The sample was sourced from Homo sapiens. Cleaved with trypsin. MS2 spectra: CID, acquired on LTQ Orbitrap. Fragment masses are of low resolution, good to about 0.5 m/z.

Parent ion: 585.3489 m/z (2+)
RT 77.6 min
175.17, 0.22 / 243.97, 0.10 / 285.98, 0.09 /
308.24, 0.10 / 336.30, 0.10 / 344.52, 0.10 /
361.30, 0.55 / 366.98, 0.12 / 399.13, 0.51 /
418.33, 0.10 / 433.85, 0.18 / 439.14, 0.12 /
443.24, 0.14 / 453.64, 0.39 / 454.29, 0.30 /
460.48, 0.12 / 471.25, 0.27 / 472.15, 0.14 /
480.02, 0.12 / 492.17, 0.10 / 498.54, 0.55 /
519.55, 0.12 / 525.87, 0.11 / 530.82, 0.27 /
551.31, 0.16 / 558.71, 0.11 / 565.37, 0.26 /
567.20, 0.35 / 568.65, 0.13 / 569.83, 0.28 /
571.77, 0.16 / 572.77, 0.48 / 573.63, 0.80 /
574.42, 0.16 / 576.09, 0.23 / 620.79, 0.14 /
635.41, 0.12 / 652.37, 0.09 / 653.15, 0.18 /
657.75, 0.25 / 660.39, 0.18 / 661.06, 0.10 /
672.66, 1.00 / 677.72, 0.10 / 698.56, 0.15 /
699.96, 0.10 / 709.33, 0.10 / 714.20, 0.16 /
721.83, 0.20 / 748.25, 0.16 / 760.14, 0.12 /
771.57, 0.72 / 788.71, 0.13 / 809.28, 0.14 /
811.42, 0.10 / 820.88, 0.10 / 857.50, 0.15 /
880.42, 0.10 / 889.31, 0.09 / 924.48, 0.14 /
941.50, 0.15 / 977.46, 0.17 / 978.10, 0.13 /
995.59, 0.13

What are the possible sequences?
DLGLVVLVDAR
Confidence in the match: firm, 99%

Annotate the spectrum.
m/z 175.17: y1
m/z 361.30: y3
m/z 399.13: b4
m/z 460.48: y4
m/z 498.54: b5
m/z 573.63: y5
m/z 672.66: y6
m/z 771.57: y7
m/z 941.50: y9
m/z 995.59: b10

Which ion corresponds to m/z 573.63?
The ion y5 accounts for m/z 573.63: the last 5 residues (LVDAR), charge 1+.